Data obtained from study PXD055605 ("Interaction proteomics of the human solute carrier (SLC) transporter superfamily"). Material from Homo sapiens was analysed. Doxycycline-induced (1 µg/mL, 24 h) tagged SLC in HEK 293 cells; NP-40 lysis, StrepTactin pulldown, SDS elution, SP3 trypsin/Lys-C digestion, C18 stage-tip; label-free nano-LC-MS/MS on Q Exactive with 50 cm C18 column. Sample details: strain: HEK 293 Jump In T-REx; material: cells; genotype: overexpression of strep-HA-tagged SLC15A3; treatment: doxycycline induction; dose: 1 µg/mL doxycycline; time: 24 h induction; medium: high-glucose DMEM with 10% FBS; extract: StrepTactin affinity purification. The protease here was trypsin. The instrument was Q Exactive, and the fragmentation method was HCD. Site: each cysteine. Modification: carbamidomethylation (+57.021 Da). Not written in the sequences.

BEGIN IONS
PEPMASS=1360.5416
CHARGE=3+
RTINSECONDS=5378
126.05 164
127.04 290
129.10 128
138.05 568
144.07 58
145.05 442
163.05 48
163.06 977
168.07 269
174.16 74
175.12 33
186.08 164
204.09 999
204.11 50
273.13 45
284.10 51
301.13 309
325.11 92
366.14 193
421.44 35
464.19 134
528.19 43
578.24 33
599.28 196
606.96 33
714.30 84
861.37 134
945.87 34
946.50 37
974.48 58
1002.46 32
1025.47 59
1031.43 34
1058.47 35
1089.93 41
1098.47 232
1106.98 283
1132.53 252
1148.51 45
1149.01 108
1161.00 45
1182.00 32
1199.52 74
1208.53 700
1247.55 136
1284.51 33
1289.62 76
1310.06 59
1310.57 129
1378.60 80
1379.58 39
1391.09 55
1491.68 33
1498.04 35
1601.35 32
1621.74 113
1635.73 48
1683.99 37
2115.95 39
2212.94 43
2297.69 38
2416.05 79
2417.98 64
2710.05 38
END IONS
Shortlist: {"YHYN[Glycan:HexNAc2Hex9]GSLMDGTLFDSSYSR as its M+2 isotope": "probable, 90%"}
Mods: an N-glycan of composition HexNAc2Hex9 on N4
Formula: C167H253N27O88S
Calculated monoisotopic mass: 4076.5873 Da
Share of listed intensity explained: 58%
Bonds covered: 11 of 18
Order not fixed by the main ion series: Y1-H2, G5-S6, G10-L12, S15-S18
Explained peaks: 138.05 is ox HexNAc fragment, 144.07 is ox HexNAc fragment, 168.07 is ox HexNAc-2H2O, 175.12 is y1, 186.08 is ox HexNAc-H2O, 204.09 is ox HexNAc, 204.11 is y3-H2O 2+, 273.13 is a2, 301.13 is b2, 366.14 is ox HexHexNAc, 464.19 is b3, 528.19 is ox Hex2HexNAc, 578.24 is b4, 599.28 is y5, 714.30 is y6, 861.37 is y7, 1106.98 is Y0 2+, 1132.53 is y10, 1208.53 is Y1 2+, 1247.55 is y11, 1310.06 is Y2 2+, 1310.57 is Y2 2+ iso1, 1378.60 is y12, 1391.09 is Y3 2+, 1491.68 is y13, 1635.73 is y15, 2212.94 is Y0, 2416.05 is Y1